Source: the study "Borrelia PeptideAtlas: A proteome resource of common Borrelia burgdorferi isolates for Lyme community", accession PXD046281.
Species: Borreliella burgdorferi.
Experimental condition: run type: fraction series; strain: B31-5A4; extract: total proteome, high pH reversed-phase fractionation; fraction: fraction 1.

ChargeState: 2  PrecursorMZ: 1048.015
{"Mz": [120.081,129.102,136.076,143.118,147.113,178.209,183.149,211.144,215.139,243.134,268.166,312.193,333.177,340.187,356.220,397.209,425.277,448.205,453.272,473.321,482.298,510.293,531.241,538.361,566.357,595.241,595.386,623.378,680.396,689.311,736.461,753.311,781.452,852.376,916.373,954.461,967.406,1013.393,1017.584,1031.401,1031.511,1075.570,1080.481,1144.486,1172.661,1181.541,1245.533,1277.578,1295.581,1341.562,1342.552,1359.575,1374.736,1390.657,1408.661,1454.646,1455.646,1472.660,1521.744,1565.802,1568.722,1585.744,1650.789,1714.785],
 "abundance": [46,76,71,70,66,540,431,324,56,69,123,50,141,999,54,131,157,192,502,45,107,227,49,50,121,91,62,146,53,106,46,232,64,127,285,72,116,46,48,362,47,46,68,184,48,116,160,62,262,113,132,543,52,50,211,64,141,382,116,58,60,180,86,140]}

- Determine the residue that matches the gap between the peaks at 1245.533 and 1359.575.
  The difference is 114.042, which corresponds to asparagine (N), residue mass 114.043.

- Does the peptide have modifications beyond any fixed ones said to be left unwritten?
  Yes, oxidation on M15 and deamidation on N16.

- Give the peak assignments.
  129.102 [y1-H2O] | 136.076 [imm Y] | 143.118 [a2] | 147.113 [y1] | 183.149 [internal IP-CO] | 211.144 [internal IP] | 215.139 [internal TI] | 243.134 [internal IE] | 268.166 [b3] | 333.177 [y3] | 340.187 [internal PIE] | 356.220 [internal IEI] | 448.205 [y4] | 453.272 [internal IPIE] | 482.298 [a5] | 510.293 [b5] | 531.241 [y5-CH4SO] | 566.357 [internal PIEII] | 595.241 [y5] | 595.386 [a6] | 623.378 [b6] | 680.396 [internal PIEIIN] | 689.311 [y7-CH4SO] | 736.461 [b7] | 753.311 [y7] | 852.376 [y8-CH4SO] | 916.373 [y8] | 954.461 [y17-NH3 2+] | 967.406 [y9-CH4SO] | 1013.393 [y9-H2O] | 1031.401 [y9] | 1080.481 [y10-CH4SO] | 1144.486 [y10] | 1181.541 [y11-CH4SO] | 1245.533 [y11] | 1295.581 [y12-CH4SO] | 1341.562 [y12-H2O] | 1342.552 [y12-NH3] | 1359.575 [y12] | 1408.661 [y13-CH4SO] | 1454.646 [y13-H2O] | 1455.646 [y13-NH3] | 1472.660 [y13] | 1521.744 [y14-CH4SO] | 1568.722 [y14-NH3] | 1585.744 [y14] | 1650.789 [y15-CH4SO] | 1714.785 [y15]

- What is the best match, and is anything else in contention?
  GIPIEIINTIDYGTM[Oxidation]N[Deamidated]GEK
Est. probability: 99%
Other contenders: -